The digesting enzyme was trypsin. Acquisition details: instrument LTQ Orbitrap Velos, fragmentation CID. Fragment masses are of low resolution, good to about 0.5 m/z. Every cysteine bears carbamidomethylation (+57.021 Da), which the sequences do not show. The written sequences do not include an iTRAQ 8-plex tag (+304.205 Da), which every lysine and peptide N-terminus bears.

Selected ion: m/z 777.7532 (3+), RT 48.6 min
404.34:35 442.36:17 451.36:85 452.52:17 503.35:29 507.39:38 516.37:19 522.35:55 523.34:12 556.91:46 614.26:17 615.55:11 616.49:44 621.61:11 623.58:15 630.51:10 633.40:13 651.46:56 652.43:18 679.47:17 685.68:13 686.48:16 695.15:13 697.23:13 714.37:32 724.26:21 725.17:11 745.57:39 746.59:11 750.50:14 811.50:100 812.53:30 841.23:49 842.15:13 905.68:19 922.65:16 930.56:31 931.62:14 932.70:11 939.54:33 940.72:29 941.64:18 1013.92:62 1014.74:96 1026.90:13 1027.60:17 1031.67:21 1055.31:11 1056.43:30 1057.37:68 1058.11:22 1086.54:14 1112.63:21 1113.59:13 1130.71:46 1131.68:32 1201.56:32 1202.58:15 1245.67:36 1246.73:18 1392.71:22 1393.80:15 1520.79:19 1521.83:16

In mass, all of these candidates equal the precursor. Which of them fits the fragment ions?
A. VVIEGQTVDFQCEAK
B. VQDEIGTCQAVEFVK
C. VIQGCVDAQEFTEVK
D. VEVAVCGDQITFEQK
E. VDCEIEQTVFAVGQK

(A)
Matched b and y fragment ions: 17 for A, 3 for B, 5 for C, 3 for D and 3 for E.

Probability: 99%
Peak labels:
b1+: 404.34
y1+: 451.36
y1+ isotope: 452.52
b2+: 503.35
b7-H2O++: 507.39
b7++: 516.37
y2+: 522.35
y2+ isotope: 523.34
b8-H2O++: 556.91
b3+: 616.49
b9++: 623.58
y3-H2O+: 633.40
y3+: 651.46
y3+ isotope: 652.43
b10++: 697.23
b4+: 745.57
b4+ isotope: 746.59
y4+: 811.50
y4+ isotope: 812.53
b12++: 841.23
b13++: 905.68
b6+: 930.56
b6+ isotope: 931.62
y5+: 939.54
b7+: 1031.67
y6+: 1086.54
b8+: 1130.71
b8+ isotope: 1131.68
y7+: 1201.56
y7+ isotope: 1202.58
b9+: 1245.67
b9+ isotope: 1246.73
b10+: 1392.71
b10+ isotope: 1393.80
b11+: 1520.79
b11+ isotope: 1521.83